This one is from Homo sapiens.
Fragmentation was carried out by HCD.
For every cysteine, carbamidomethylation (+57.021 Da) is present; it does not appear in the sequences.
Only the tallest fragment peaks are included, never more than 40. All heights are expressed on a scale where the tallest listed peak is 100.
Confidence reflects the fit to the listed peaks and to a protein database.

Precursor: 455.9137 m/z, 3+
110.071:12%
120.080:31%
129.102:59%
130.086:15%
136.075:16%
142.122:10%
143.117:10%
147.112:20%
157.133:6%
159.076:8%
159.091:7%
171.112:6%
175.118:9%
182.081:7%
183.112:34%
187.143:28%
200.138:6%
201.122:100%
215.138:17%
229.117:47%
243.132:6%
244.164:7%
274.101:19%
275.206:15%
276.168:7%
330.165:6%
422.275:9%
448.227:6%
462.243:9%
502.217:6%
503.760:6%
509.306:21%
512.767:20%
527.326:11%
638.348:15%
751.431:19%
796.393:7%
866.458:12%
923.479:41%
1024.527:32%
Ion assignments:
| m/z | ion |
|---|---|
| 120.08 | F immonium |
| 129.10 | y1-H2O |
| 130.09 | y1-NH3 |
| 147.11 | y1 |
| 159.08 | TG internal |
| 187.14 | LT-CO internal |
| 201.12 | a2 |
| 215.14 | LT internal |
| 229.12 | b2 |
| 243.13 | LE internal |
| 274.10 | TGD internal |
| 275.21 | y2 |
| 276.17 | FK internal |
| 330.17 | DLT internal |
| 422.28 | y3 |
| 462.24 | y8++ |
| 503.76 | y9-H2O++ |
| 509.31 | y4 |
| 512.77 | y9++ |
| 638.35 | y5 |
| 751.43 | y6 |
| 866.46 | y7 |
| 923.48 | y8 |
| 1024.53 | y9 |
Best match: LDLTGDLESFKK
Confidence: near certain
Other possibilities: none
Mods: none | Molecular formula: C61H100N14O21 | Theoretical neutral mass: 1364.7187 Da | Precursor error: +0.4 ppm | Intensity explained: 78% | Backbone bonds with an ion: 10 of 11 | Source protein: Rho GDP-dissociation inhibitor 1 (ARHGDIA, P52565) | Precursor neutral mass: 1364.719 Da | Stretches of unproven order: L1-D2